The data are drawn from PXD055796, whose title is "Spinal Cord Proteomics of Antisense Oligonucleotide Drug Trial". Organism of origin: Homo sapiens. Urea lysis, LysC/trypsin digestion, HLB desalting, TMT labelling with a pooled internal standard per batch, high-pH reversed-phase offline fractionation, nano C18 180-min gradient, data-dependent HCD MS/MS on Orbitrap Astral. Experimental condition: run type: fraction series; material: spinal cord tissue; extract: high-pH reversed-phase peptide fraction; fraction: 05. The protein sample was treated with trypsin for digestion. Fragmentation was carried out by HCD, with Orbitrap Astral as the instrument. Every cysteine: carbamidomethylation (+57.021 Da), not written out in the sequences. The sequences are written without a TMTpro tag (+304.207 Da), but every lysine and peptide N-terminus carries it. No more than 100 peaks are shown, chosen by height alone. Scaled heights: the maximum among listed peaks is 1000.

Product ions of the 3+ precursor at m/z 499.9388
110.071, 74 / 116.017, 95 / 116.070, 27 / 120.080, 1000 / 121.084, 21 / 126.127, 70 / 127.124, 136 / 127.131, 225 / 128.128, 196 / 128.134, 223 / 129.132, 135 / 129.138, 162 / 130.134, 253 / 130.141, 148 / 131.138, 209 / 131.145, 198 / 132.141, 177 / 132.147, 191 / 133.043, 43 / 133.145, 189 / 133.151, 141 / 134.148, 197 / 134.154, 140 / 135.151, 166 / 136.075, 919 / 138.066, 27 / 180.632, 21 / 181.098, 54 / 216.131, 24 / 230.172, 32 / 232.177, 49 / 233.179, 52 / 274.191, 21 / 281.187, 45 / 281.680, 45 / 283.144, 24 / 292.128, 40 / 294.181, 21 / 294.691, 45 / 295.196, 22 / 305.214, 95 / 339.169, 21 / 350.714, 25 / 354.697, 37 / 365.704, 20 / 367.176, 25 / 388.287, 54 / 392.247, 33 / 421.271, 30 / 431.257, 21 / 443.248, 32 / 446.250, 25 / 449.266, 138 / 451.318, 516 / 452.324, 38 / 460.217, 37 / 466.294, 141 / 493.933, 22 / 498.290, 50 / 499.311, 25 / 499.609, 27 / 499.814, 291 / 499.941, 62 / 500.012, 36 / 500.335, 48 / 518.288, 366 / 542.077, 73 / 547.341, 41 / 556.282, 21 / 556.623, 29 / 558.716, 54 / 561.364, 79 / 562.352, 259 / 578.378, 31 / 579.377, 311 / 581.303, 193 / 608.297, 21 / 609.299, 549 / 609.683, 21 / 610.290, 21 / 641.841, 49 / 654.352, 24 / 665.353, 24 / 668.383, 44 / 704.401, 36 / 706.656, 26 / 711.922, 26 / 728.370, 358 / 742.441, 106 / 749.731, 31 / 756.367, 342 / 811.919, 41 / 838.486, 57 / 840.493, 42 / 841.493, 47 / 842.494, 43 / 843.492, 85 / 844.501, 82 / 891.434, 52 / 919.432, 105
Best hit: SGCFYQK, 0.98
Modified residues: only the fixed ones
Formula: C55[13C]14H106N12[15N]4O18S
Calculated mass: 1496.7943 Da
Intensity explained: 75%
Cleavages seen: 6 of 6
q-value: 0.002
Stretches of unproven order: none
Identified fragments: 120.080 Imm-F | 136.075 Imm-Y | 609.299 b3 | 451.318 y1 | 728.370 a4 | 756.367 b4 | 579.377 y2 | 562.352 y2-NH3 | 130.134 reporter | 127.131 reporter | 128.134 reporter | 131.138 reporter | 131.145 reporter | 134.148 reporter | 128.128 reporter | 581.303 a3 | 132.147 reporter | 133.145 reporter | 132.141 reporter | 135.151 reporter | 129.138 reporter | 130.141 reporter | 133.151 reporter | 134.154 reporter | 449.266 b2 | 127.124 reporter | 129.132 reporter | 742.441 y3 | 919.432 b5 | 305.214 cleaved tag | 561.364 y2-H2O | 126.127 reporter | 499.941 prec 3+ | 891.434 a5 | 281.680 y2-NH3 2+ | 133.043 Imm-C(cam) | 292.128 int(YQ) | 452.324 y1 M+1 | 392.247 b1 | 421.271 a2 | 493.933 prec-H2O 3+ | 121.084 Imm-F M+1 | 431.257 b2-H2O